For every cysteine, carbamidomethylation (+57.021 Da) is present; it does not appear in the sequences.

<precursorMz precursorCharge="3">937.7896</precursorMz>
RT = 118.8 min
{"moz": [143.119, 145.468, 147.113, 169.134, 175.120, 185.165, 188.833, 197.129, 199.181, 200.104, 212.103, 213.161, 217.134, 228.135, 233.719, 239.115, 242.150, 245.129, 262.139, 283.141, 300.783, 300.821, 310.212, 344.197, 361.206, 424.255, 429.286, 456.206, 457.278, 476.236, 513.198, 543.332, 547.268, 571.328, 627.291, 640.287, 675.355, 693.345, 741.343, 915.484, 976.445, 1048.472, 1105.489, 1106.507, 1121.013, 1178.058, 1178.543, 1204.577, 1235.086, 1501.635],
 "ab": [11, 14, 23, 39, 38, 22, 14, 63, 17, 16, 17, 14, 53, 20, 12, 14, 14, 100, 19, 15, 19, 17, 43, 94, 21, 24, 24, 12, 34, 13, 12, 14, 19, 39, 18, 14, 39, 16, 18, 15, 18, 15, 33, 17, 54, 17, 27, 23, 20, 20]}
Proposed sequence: FPVLNPATEEVICHVEEGDKADVDK 0.50; else FPVINPATEEVICHVEEGDKADVDK 0.50
Mass alone cannot separate the I and L versions.
Peak annotations under the best match: 147.113 y1+ | 169.134 PV-CO internal | 185.165 VL-CO internal | 197.129 PV internal | 212.103 NP internal | 213.161 VL internal | 217.134 a2+ | 228.135 LN internal | 245.129 b2+ | 262.139 y2+ | 283.141 NPA internal | 310.212 PVL internal | 344.197 b3+ | 361.206 y3+ | 424.255 PVLN internal | 429.286 a4+ | 457.278 b4+ | 476.236 y4+ | 547.268 y5+ | 571.328 b5+ | 627.291 PATEEV internal | 675.355 y6+ | 976.445 y9+ | 1105.489 y10+ | 1121.013 y20++ | 1178.058 y21++ | 1204.577 y11+ | 1501.635 y13+

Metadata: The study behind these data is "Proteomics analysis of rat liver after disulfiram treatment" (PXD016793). Origin (species): Rattus norvegicus. Sample conditions: strain: Sprague-Dawley; material: liver; treatment: disulfiram; dose: 100 mg/kg body weight; medium: standard diet; time: 12 weeks. Protein cleavage by trypsin. Mass spectrometer: Q Exactive. Fragmentation method: HCD.